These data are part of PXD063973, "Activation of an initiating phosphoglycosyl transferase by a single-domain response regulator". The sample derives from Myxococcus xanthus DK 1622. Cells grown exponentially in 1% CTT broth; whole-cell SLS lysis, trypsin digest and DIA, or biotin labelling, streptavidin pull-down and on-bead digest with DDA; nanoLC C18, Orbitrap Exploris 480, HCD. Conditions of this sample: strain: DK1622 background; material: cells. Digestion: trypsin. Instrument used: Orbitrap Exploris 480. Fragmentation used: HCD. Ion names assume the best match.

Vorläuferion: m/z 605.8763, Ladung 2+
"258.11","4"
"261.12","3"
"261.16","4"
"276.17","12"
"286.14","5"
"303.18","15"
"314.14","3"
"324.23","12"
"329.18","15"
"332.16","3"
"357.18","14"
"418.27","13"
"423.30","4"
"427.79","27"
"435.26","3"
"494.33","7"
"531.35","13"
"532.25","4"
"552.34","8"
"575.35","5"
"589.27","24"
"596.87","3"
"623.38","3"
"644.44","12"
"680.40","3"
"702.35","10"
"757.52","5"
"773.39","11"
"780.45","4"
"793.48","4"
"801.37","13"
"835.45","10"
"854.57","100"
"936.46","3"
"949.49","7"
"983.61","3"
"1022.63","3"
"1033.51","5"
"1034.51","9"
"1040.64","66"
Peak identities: {"y10": 1040.64, "y4": 418.27, "int. PLI": 324.23, "b5": 494.33, "b8": 793.48, "y10-H2O": 1022.63, "precursor-H2O++": 596.87, "int. PLIDLA": 623.38}
What it could be:
#1 IGPLIDLASALK: 0.80
#2 IGPLIDALSALK: 0.05
#3 something unlisted: 0.15
Two adjacent residues could be the other way round.
Neutral mass: 1209.738 Da
Another precursor seems to contribute: VEPLLVEPYALGNDQR, charge 3, m/z 604.99; its peaks: y2 303.18, y4 532.25, b5 552.34, y5 589.27, y6 702.35, y7 773.39, b7 780.45, y8 936.46, y9 1033.51